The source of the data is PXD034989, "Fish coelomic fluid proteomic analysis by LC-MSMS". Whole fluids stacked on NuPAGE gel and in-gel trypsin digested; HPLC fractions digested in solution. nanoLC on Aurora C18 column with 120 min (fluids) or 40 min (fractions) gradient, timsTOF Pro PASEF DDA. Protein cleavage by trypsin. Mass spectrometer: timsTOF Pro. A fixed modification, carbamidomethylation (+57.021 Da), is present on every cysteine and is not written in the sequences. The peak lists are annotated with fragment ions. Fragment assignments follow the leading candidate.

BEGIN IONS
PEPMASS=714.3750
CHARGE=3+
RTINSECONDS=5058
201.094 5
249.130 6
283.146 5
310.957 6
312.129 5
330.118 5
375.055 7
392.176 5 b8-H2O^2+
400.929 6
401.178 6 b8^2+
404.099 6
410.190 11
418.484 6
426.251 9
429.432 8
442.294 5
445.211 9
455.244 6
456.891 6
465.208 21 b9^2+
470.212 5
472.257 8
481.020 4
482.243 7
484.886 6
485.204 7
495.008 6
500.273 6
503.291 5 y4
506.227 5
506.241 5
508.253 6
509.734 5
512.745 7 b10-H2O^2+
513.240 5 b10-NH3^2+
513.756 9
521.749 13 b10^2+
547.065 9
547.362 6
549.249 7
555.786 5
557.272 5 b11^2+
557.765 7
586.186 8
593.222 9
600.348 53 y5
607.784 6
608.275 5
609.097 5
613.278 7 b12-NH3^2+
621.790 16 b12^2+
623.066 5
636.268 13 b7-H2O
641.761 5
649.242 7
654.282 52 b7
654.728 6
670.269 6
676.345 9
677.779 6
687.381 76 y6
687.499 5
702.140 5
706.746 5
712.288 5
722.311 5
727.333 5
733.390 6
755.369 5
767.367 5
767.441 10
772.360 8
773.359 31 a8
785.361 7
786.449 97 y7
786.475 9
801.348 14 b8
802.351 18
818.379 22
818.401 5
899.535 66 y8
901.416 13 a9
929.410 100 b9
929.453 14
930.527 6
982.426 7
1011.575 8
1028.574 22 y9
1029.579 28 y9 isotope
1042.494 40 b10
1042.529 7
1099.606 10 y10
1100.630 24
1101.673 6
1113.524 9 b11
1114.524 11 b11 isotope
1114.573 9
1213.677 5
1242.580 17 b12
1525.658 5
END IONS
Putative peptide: SGIHSGDFQLAEIVSPGLWK (99%)
Modifications: none
Monoisotopic mass: 2140.0953 Da
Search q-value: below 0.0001
Observed mass: 2140.103 Da